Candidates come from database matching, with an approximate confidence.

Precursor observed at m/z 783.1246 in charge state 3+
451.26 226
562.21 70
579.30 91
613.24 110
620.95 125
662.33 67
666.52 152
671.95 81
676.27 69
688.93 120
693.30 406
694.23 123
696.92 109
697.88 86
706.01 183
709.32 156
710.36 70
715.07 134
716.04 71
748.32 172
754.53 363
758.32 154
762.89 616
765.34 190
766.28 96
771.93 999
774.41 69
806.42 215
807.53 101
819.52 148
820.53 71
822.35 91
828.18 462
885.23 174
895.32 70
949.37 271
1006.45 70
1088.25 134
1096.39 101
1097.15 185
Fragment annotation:
y1: 451.26
y2: 579.30
y3: 693.30
y4: 806.42
y6: 1006.45
b4: 758.32
b8^2: 620.95
b10^2: 715.07
b11^2: 771.93
b12^2: 828.18
b13^2: 885.23
b14^2: 949.37
y3-NH3: 676.27
y9-H2O^2: 666.52
b9-H2O^2: 662.33
b10-H2O^2: 706.01
b11-H2O^2 or b11-NH3^2: 762.89
y3 isotope: 694.23
y4 isotope: 807.53
Best match: (+304.21)-VQLLH(+15.99)SQNTSLINQK(+304.21) 60%; something else 40%
Precursor neutral mass: 2346.352 Da

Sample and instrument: Species sampled: Homo sapiens. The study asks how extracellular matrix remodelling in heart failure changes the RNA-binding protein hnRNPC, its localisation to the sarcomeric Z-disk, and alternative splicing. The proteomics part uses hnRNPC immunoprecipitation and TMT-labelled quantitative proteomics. The digest was prepared with trypsin. The peptide ions were fragmented by CID; the mass spectrometer was Orbitrap Fusion Lumos. MS2 resolution: low (0.5 m/z tolerance).